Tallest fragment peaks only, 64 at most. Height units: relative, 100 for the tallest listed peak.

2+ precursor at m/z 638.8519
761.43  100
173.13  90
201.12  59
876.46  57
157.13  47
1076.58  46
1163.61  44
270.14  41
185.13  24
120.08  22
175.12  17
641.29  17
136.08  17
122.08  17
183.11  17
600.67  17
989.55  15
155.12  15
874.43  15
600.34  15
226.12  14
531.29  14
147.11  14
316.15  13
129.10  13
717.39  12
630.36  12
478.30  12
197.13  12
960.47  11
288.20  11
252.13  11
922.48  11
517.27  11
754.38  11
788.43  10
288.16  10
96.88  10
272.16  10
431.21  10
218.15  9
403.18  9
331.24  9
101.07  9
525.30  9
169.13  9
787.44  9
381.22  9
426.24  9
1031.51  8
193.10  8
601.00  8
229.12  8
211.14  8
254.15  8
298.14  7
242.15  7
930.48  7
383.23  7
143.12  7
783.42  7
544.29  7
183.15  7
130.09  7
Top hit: ISSIDPWFLAK, firm
Mods: none; Monoisotopic mass: 1275.6863 Da; Precursor error: +2.3 ppm; Matched intensity: 63%; Bond coverage: 9 of 10; Observed mass: 1275.689 Da
Assigned peaks: 120.08 imm. F, 129.10 y1-H2O, 130.09 y1-NH3, 147.11 y1, 157.13 int LA-CO, 173.13 a2, 183.11 b2-H2O, 185.13 int LA, 201.12 b2, 218.15 y2, 229.12 int ID, 270.14 b3-H2O, 288.16 b3, 298.14 int SID-H2O, 316.15 int SID, 331.24 y3, 381.22 y6++, 383.23 b4-H2O, 403.18 int SSID, 431.21 int PWF, 478.30 y4, 544.29 int PWFL, 761.43 y6, 876.46 y7, 989.55 y8, 1076.58 y9, 1163.61 y10

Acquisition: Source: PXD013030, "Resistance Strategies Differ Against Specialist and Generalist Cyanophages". The study examines how naturally resistant marine Synechococcus cyanobacteria resist infection by specialist and generalist cyanophages, and whether resistance acts outside the cell (blocking entry) or inside it (arrest during infection). Proteomics was run on cyanobacterial cultures infected with cyanophages, plus an uninfected culture. The sample: organism: Synechococcus; treatment: cyanophage infection. The enzyme used for digestion was trypsin. These are HCD spectra acquired on Q Exactive.